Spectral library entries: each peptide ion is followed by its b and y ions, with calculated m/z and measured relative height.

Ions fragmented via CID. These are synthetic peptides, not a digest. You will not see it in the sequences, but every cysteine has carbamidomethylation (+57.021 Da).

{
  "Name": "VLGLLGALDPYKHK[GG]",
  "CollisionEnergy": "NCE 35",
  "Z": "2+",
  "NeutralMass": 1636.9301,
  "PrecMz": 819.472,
  "peak_mz": [261.156,270.181,383.265,398.215,496.349,507.772,526.310,543.291,553.371,571.801,620.869,624.408,628.343,684.885,689.373,713.396,737.492,769.938,786.426,852.519,901.453,949.572,1014.537,1085.574,1112.635,1142.595,1240.730,1255.679,1377.789,1425.785],
  "intensity": [60,60,100,230,70,30,90,20,40,50,30,170,160,160,70,240,120,130,1000,240,310,20,200,140,30,500,40,160,40,20],
  "ion": ["y1","b3","b4","y2","b5","y7 2+","y3","y8 2+","b6","y9 2+","b12 2+","b7","y10 2+","y11 2+","y4","y12 2+","b8","y13 2+","y5","b9","y6","b10","y7","y8","b11","y9","b12","y10","b13","y12"]
}

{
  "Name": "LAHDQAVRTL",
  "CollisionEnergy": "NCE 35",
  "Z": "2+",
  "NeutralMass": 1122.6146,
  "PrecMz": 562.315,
  "peak_mz": [233.150,322.187,389.251,437.214,446.243,470.254,488.319,496.767,505.773,636.310,687.415,735.378,802.442,891.480,939.501],
  "intensity": [10,70,130,80,160,1000,110,230,170,50,120,70,180,30,20],
  "ion": ["y2","b3","y3","b4","b8 2+","y8 2+","y4","b9 2+","y9 2+","b6","y6","b7","y7","b8","y8"]
}

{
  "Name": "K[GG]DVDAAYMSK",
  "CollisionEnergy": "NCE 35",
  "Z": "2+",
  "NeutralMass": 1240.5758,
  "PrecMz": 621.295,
  "peak_mz": [234.145,322.156,357.674,358.172,365.185,393.179,439.206,442.713,457.241,500.226,504.726,528.249,548.242,572.267,599.286,643.305,670.323,714.342,785.350,877.405,884.418,999.445,1008.445,1095.478],
  "intensity": [190,20,20,290,350,10,70,10,300,20,30,480,50,280,470,120,430,240,660,310,1000,240,300,130],
  "ion": ["y2","b5 2+","b6 2+","b2","y3","y7 2+","b7 2+","y8 2+","b3","y9 2+","b8 2+","y4","b9 2+","b4","y5","b5","y6","b6","y7","b7","y8","y9","b8","b9"]
}